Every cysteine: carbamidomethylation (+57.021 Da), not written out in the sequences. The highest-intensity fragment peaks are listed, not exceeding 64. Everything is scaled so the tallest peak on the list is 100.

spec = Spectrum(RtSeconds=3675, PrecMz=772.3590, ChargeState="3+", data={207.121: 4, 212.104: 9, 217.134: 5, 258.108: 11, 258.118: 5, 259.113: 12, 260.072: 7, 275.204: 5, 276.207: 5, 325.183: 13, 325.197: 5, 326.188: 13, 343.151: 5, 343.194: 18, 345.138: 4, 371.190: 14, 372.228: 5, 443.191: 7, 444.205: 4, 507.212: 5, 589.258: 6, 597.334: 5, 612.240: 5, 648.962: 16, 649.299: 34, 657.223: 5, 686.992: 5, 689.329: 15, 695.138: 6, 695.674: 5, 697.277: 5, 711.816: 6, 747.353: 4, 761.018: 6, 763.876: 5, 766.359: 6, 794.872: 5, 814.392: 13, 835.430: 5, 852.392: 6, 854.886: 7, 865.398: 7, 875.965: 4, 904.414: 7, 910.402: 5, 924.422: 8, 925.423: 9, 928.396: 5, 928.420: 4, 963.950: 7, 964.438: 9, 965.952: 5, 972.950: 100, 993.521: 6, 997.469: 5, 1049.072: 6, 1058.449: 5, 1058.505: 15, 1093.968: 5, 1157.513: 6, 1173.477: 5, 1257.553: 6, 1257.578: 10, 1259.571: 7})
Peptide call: EAGIPFDTQVTDIDYMEDKK
Probability: 90%
PTMs: none
Share of listed intensity explained: 41%
Cleavages seen: 6 of 19
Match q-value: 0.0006
Protein: Sucrase-isomaltase, intestinal (SI, P14410)
Species: Homo sapiens
Precursor neutral mass: 2314.055 Da
Order not shown by the fragments: E1-G3, F6-V10, T11-I13, D14-D18
Peak labels:
972.950 y16²⁺
343.194 a4
1058.505 b10
371.190 b4
258.108 b3
1257.578 y10
964.438 y16-NH3²⁺
924.422 y15²⁺
963.950 y16-H2O²⁺
589.258 internal PFDTQ
766.359 p-H2O³⁺
1257.553 b12-NH3
372.228 y3-H2O
910.402 y7-H2O
275.204 y2
345.138 internal DTQ
444.205 internal DTQV
928.420 y7

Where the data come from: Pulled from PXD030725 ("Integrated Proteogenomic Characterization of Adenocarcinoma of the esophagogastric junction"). Origin (species): Homo sapiens. Recorded for this sample: material: esophagogastric junction tissue. Protein digestion was performed with trypsin. Acquired on autoflex.